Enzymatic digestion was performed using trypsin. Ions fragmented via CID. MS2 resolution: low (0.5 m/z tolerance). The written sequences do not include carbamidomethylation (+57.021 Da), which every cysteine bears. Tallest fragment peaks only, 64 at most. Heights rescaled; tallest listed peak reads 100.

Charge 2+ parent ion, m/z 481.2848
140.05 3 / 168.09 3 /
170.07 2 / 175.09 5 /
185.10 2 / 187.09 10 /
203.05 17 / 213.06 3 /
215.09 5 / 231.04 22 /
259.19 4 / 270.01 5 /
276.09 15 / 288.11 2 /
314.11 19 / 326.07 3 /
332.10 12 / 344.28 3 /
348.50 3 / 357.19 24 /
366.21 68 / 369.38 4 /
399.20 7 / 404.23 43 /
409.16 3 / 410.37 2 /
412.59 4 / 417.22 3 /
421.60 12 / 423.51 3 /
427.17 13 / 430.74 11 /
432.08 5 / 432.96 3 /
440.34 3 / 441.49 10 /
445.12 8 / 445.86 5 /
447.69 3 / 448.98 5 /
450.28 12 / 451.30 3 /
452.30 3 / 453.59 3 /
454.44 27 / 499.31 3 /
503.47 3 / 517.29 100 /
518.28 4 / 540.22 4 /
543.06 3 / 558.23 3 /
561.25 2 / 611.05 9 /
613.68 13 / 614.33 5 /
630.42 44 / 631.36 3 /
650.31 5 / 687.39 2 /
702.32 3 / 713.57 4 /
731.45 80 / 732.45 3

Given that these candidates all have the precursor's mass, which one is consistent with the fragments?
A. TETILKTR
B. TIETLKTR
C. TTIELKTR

Final answer: A, TETILKTR. Matched b and y ions: 13 for A, 10 for B and 9 for C.

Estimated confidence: near certain, 99%
Assigned peaks: 175.09 -> y1; 276.09 -> y2; 404.23 -> y3; 517.29 -> y4; 630.42 -> y5; 731.45 -> y6; 366.21 -> y6^2; 430.74 -> y7^2; 231.04 -> b2; 332.10 -> b3; 445.12 -> b4; 558.23 -> b5; 499.31 -> y4-H2O; 357.19 -> y6-H2O^2; 213.06 -> b2-H2O; 314.11 -> b3-H2O; 427.17 -> b4-H2O; 540.22 -> b5-H2O; 203.05 -> a2; 417.22 -> a4; 518.28 -> y4 13C; 631.36 -> y5 13C; 732.45 -> y6 13C